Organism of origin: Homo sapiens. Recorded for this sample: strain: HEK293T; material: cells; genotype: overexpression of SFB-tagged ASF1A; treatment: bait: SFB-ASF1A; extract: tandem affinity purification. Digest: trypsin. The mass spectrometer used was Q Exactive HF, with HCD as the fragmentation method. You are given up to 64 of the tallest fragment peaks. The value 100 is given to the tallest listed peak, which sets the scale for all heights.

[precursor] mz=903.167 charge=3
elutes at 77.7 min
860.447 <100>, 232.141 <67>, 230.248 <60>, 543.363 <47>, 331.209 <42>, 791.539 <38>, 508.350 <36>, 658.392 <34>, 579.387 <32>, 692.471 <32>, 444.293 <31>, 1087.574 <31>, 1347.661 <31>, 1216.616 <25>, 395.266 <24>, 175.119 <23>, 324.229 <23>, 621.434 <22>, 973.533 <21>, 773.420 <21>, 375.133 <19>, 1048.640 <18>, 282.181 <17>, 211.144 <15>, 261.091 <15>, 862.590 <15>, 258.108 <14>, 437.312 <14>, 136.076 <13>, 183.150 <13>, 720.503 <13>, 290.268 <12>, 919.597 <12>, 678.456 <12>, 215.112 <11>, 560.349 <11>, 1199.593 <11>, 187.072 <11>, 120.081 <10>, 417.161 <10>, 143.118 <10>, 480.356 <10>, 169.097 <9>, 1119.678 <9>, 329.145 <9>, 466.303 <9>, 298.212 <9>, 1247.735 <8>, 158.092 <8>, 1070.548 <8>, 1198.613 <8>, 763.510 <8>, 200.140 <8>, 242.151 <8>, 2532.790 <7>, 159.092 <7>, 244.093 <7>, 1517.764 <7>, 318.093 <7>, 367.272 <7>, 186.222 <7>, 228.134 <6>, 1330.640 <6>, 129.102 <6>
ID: APILLALVAGEAAGIMENISDDVIVGR
Probability correct: 0.99
Modified residues: none | Molecular formula: C119H203N31O38S | Share of listed intensity explained: 83% | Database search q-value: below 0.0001 | Source protein: Lysine-specific histone demethylase 1A (KDM1A, O60341) | Taxon: Homo sapiens | Measured neutral mass: 2706.479 Da | Residues the ladder does not order: A1-P2, A9-G10
Ion assignments: y1 = 175.119, y2 = 232.141, y3 = 331.209, y4 = 444.293, y5 = 543.363, y6 = 658.392, y7 = 773.420, y8 = 860.447, y9 = 973.533, y10 = 1087.574, y11 = 1216.616, y12 = 1347.661, y14 = 1517.764, b2 = 169.097, b3 = 282.181, b4 = 395.266, b5 = 508.350, b6 = 579.387, b7 = 692.471, b8 = 791.539, b10 = 919.597, b11 = 1048.640, b12 = 1119.678, b14 = 1247.735, y1-NH3 = 158.092, y2-NH3 = 215.112, y10-NH3 = 1070.548, y11-H2O = 1198.613, y11-NH3 = 1199.593, y12-NH3 = 1330.640, a4 = 367.272, a5 = 480.356, int. PI-CO = 183.150, int. GE = 187.072, int. NI-CO = 200.140, int. PI = 211.144, int. NI = 228.134, int. AGI = 242.151, int. EN = 244.093, int. AGE = 258.108, int. ME = 261.091, int. LLA = 298.212, int. SDD = 318.093, int. PIL = 324.229, int. AGEA = 329.145, int. MEN = 375.133, int. SDDV = 417.161, int. PILL = 437.312, int. PILLAL = 621.434